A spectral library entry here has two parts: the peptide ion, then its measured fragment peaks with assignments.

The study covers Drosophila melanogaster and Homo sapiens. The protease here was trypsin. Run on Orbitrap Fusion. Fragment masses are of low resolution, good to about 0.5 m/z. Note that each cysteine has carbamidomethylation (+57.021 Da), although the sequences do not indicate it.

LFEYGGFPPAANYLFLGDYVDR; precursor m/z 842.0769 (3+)
120.10 36 imm F
136.04 60 imm Y
137.05 7
169.08 13
175.09 53 y1
215.04 10
233.16 31 a2
250.10 7
261.08 27 b2
266.12 12
277.13 8
328.15 15
337.13 12
354.11 7
389.21 8 y3
390.16 17 b3
391.16 9
393.16 7
451.19 33
452.16 8
493.11 6
547.22 6
552.21 35 y4
553.16 11
554.19 6
559.64 6
569.15 7
586.24 12
614.17 27
615.27 7
649.16 8
657.50 8
667.19 21 y5 or b6
668.17 10
670.13 6
714.37 17 b13++ or y12-H2O++
724.22 100 y6
725.18 42 y6 M+1
726.25 8
727.25 12
786.34 11 a7
801.27 14
802.13 6
814.17 21 b7
815.25 12 b7 M+1
837.30 51 y7
838.31 27 y7 M+1
847.46 9
855.96 59 y15++
856.86 21
863.19 6
875.31 7
918.31 19
919.28 7
984.35 67 y8
985.33 33 y8 M+1
986.31 8
987.40 9 b18++
1080.44 6 y9-NH3
1097.41 22 y9
1098.44 12 y9 M+1
1118.38 7
1119.42 6
1264.45 7 b12
Certainty: 99%